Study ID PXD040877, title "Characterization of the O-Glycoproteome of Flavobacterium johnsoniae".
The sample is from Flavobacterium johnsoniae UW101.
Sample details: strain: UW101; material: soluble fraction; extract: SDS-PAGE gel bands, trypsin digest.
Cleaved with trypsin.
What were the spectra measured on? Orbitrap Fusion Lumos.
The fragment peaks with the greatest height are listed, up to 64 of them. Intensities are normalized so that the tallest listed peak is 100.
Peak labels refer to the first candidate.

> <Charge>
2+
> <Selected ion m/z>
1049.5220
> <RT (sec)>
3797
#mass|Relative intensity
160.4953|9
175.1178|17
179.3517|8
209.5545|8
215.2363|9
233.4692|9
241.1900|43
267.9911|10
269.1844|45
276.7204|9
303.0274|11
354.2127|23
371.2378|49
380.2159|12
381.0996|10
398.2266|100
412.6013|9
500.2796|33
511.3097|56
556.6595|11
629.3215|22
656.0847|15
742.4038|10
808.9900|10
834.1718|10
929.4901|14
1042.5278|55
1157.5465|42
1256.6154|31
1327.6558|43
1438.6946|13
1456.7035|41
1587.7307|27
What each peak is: y1 at 175.1178, a2 at 241.1900, b2 at 269.1844, y3-NH3 at 354.2127, y3 at 371.2378, b3-H2O at 380.2159, b3 at 398.2266, y4 at 500.2796, b4 at 511.3097, y5 at 629.3215, y6 at 742.4038, y8 at 1042.5278, y9 at 1157.5465, y10 at 1256.6154, y11 at 1327.6558, y12-H2O at 1438.6946, y12 at 1456.7035, y13 at 1587.7307
Leading candidate: [+42.0106]-IIELMEAVDNWIEEPVR - fair